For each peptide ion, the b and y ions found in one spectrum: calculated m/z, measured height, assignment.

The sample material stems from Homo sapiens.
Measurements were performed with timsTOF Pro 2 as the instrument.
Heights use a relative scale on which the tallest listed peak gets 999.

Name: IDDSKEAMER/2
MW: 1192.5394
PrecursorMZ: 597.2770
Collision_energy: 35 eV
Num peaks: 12
344.15 401 b3
431.18 539 b4
435.20 559 y3
506.24 999 y4
559.27 361 b5
635.28 703 y5
688.31 361 b6
759.35 335 b7
763.38 467 y6
850.41 539 y7
965.44 250 y8
1080.46 440 y9

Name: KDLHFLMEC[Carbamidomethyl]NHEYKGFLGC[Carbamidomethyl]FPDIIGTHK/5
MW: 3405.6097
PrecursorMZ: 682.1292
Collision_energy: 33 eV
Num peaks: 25
440.75 999 y8 2+
442.24 563 y4
443.24 781 b7 2+
494.27 811 b4
555.32 569 y5
622.81 520 y11 2+
641.34 369 b5
644.79 466 b10 2+
668.41 630 y6
713.32 418 b11 2+
754.42 351 b6
783.44 363 y7
880.49 345 y8
885.47 127 b7
923.42 369 b14 2+
926.97 303 y16 2+
991.50 520 y17 2+
1014.51 291 b8
1025.47 406 b16 2+
1027.56 121 y9
1082.01 406 b17 2+
1110.52 230 b18 2+
1190.54 442 b19 2+
1264.07 599 b20 2+
1288.58 206 b10

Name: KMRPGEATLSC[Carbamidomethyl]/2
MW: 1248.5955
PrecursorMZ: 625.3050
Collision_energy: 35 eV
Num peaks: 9
266.08 999 y2
551.25 689 y5
699.36 517 b6
770.40 620 b7
834.37 815 y8
871.45 884 b8
984.53 700 b9
1071.56 643 b10
1121.51 459 y10

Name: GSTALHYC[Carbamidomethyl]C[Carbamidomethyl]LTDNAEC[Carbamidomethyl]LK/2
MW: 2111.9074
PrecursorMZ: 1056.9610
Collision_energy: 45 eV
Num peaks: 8
549.27 999 y4
567.29 659 b6
730.35 598 b7
734.35 237 y6
950.42 494 y8
1223.54 93 y10
1264.54 360 b11
1546.63 731 y12

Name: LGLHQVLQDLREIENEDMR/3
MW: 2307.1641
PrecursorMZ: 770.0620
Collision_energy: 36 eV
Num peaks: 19
306.16 915 y2
421.26 669 b4
549.31 335 b5
596.27 528 y9 2+
637.37 596 b11 2+
648.38 340 b6
652.82 335 y10 2+
664.27 544 y5
761.47 398 b7
774.36 324 y12 2+
793.31 429 y6
822.96 356 b14 2+
830.90 837 y13 2+
880.44 591 y14 2+
906.40 152 y7
944.47 999 y15 2+
1002.01 596 b17 2+
1004.55 293 b9
1067.53 555 b18 2+

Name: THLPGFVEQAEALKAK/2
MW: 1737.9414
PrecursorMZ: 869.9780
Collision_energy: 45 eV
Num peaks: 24
239.11 362 b2
346.24 159 y3
352.20 999 b3
459.33 159 y4
506.27 179 b5
530.37 231 y5
653.34 215 b6
659.41 93 y6
730.45 190 y7
752.41 172 b7
858.50 106 y8
881.45 113 b8
987.55 177 y9
1009.51 20 b9
1080.55 113 b10
1086.62 281 y10
1209.59 86 b11
1233.68 48 y11
1290.71 152 y12
1387.76 195 y13
1393.71 150 b13
1500.84 102 y14
1521.81 32 b14
1592.84 45 b15